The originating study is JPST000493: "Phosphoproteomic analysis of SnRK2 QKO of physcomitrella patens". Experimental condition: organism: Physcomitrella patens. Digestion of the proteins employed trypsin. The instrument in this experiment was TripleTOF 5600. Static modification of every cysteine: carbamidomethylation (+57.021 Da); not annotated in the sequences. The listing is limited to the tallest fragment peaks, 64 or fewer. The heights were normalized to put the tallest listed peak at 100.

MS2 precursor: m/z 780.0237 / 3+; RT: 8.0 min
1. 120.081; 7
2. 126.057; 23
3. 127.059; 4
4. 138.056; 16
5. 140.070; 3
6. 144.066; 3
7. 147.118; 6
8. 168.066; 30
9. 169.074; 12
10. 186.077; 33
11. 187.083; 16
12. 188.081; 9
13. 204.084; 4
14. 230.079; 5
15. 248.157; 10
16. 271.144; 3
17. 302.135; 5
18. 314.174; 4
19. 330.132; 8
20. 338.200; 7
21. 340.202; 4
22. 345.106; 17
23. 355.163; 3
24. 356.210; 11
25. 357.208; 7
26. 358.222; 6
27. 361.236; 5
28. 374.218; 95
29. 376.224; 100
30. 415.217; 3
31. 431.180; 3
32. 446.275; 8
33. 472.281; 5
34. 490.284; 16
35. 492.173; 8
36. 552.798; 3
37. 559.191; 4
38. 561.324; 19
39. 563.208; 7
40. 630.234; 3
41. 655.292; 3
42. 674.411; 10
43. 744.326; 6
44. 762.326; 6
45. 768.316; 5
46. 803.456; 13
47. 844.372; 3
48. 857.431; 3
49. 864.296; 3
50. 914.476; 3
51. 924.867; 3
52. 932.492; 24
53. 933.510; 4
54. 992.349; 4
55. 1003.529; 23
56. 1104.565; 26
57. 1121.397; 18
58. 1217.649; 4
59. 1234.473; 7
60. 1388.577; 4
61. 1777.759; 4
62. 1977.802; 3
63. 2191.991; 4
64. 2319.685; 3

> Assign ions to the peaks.
y2 248.157, y4 490.284, y5 561.324, y6 674.411, y7 803.456, y8 932.492, y9 1003.529, y10 1104.565, y10++ 552.798, y11 1217.649, b2 230.079, b3 345.106, b4 492.173, b5 563.208, b8 864.296, b9 992.349, b10 1121.397, b11 1234.473, b16 1777.759, b18 1977.802, b20 2191.991, y4-H2O 472.281, y8-H2O 914.476, b13-H2O 1388.577, int. TAE 302.135, int. AEE 330.132, int. EITA 415.217, imm. F 120.081

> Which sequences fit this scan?
DNDFAGDEQEITAEEIAELTK 0.99

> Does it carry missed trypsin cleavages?
Zero missed sites.

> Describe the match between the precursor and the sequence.
That is an error of -0.1 ppm, since the calculated m/z is 780.0238.

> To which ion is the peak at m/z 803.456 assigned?
The peak at m/z 803.456 comes from y7, that is, the last 7 residues (EIAELTK), charge 1+.